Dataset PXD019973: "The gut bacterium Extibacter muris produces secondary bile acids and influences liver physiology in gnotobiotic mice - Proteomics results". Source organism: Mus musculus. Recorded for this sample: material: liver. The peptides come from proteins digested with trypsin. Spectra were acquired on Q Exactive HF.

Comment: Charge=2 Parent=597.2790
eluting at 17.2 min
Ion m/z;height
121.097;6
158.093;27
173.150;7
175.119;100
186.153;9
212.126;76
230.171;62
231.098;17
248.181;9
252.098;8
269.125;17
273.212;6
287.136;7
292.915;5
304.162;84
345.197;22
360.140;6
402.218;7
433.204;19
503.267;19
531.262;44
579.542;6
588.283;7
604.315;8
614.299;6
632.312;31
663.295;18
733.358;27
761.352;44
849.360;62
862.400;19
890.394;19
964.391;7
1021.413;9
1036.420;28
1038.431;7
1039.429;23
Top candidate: (+229.16)-DGETEEER
Confidence: firm
Mods: a TMT 6/10/11-plex tag on the N-terminus
Elemental formula: C44[13C]4H77N12[15N]O22
Theoretical neutral mass: 1192.5411 Da
Matched intensity: 74%
Cleavages seen: 7 of 7
Source protein: Glutathione S-transferase Mu 1 (Gstm1, P10649)
Protein positions: 87-94
Cleavage: one end was not made by the enzyme
Interpreted peaks:
mz,ion
175.119,y1
304.162,y2
433.204,y3
663.295,y5
849.360,y7
345.197,b1
402.218,b2
531.262,b3
632.312,b4
761.352,b5
890.394,b6
158.093,y1-NH3
287.136,y2-NH3
614.299,b4-H2O
503.267,a3
604.315,a4
733.358,a5
862.400,a6
231.098,int(ET)
360.140,int(ETE)
230.171,tag ion